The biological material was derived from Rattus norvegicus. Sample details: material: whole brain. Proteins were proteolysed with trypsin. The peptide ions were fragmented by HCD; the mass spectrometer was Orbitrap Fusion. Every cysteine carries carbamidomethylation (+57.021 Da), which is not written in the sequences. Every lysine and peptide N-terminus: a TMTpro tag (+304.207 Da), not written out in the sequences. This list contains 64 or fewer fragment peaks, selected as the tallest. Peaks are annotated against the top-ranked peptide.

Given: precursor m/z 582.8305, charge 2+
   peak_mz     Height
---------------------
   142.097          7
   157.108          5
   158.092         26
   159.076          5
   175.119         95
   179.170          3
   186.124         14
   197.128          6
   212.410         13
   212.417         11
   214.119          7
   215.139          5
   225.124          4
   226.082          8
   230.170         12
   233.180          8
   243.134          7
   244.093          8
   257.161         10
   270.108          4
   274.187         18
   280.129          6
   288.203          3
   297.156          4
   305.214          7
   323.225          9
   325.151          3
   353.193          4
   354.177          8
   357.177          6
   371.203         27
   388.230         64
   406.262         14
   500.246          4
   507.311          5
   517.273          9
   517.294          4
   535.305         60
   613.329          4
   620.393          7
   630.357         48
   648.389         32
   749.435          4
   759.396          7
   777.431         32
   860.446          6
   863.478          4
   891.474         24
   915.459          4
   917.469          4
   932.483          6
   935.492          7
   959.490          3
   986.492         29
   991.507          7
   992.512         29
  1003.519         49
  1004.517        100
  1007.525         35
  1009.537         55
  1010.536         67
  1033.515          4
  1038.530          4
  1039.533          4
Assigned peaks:
mz,ion
157.11,y1-18
158.09,y1-17
175.12,y1
186.12,int. NV-28
214.12,int. NV
215.14,int. EI-28
225.12,int. EI-18
226.08,int. EN-18
243.13,int. EI
244.09,int. EN
257.16,y2-17
274.19,y2
305.21,tag ion
357.18,int. IEN
371.20,y3-17
388.23,y3
406.26,b1
500.25,y4-17
507.31,a2
517.27,y4
517.29,b2-18
535.31,b2
613.33,y5-17
620.39,a3
630.36,y5
648.39,b3
749.44,a4
759.40,y6
777.43,b4
863.48,a5
891.47,b5
Top hit: TEIENVR, near certain
Molecular formula: C43[13C]7H86N12[15N]2O17 | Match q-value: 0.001 | Precursor neutral mass: 1163.646 Da | Order taken from the database: none